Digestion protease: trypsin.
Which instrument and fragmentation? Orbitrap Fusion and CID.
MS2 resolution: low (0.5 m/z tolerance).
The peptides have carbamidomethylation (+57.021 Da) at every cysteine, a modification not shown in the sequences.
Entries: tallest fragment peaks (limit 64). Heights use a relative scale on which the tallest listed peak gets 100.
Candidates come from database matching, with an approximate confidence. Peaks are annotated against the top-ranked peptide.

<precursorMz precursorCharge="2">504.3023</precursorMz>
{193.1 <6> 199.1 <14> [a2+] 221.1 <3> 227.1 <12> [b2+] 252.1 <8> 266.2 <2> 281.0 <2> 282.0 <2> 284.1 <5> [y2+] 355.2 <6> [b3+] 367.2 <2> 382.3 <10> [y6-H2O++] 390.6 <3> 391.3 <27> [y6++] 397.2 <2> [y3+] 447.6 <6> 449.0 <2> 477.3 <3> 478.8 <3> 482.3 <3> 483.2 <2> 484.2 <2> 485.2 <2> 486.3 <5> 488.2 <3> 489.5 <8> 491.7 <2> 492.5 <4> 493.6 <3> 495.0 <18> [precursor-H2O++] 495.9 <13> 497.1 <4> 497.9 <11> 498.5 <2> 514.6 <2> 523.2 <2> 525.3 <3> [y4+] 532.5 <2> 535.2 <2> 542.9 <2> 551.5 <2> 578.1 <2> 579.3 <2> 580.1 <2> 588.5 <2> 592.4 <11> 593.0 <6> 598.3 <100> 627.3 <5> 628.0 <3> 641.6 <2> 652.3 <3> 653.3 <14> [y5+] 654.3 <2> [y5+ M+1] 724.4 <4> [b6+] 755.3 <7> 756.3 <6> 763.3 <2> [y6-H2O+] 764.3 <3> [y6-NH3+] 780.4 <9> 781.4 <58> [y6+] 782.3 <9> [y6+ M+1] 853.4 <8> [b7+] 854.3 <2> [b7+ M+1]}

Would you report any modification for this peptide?
Modified: yes (a heavy SILAC label on K8).

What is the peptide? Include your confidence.
LIQQQLEK[Label:13C(6)15N(2)]
Estimated confidence: 0.99
Lower-ranked matches: none

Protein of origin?
Signal recognition particle receptor subunit beta (SRPRB, Q9Y5M8), residues 192 to 199.

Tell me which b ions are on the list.
b2, b3, b6 and b7.

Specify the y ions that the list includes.
y2, y3, y4, y5 and y6.